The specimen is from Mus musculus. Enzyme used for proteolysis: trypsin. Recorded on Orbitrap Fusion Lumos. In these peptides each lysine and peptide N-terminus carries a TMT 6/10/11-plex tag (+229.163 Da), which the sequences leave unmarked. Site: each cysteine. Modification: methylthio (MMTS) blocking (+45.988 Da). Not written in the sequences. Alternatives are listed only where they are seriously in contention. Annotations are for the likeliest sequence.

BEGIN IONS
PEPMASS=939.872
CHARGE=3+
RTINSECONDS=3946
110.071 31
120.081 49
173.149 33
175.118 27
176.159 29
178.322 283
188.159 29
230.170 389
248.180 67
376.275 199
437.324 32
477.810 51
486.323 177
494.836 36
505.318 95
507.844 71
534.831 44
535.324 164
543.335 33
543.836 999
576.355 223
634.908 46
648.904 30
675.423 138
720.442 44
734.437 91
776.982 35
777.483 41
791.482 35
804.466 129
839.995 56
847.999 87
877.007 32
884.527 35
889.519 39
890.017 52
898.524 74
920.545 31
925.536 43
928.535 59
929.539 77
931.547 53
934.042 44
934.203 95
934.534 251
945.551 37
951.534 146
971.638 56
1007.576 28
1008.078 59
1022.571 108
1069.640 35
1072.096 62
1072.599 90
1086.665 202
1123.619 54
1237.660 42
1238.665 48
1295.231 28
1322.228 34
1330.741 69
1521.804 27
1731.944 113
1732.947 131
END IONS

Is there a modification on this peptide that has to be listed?
No reportable modification.

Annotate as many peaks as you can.
imm(F) 120.081
cleaved tag 230.170
y1+ 376.275
b4-NH3++ 477.810
b4++ 486.323
y2+ 505.318
b5-H2O++ 534.831
b5-NH3++ 535.324
b5++ 543.836
y3+ 576.355
b7++ 648.904
y4+ 675.423
b9++ 734.437
y5+ 804.466
b11++ 847.999
b12-H2O++ 889.519
b12-NH3++ 890.017
b12++ 898.524
b13-NH3++ 925.536
b13++ 934.042
precursor-NH3+++ 934.203
precursor-NH3+++ M+1 934.534
y6+ 951.534
b4+ 971.638
b14++ 1007.576
b14++ M+1 1008.078
y7+ 1022.571
b5-NH3+ 1069.640
b15++ 1072.096
b15++ M+1 1072.599
b5+ 1086.665
y8+ 1123.619
y9+ 1237.660
y9+ M+1 1238.665
y12+ 1521.804
y14+ 1731.944
y14+ M+1 1732.947

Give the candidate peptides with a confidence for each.
1. LRKDDPIGNLNTAFEVAEK - very strong

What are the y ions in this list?
y1, y2, y3, y4, y5, y6, y7, y8, y9, y12 and y14.

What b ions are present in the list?
b4, b5, b7, b9, b11, b12, b13, b14 and b15.

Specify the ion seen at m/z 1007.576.
m/z 1007.576 is labelled b14++, which refers to the first 14 residues (LRKDDPIGNLNTAF), charge 2+.

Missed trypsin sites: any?
Missed after R2 and K3; count 2.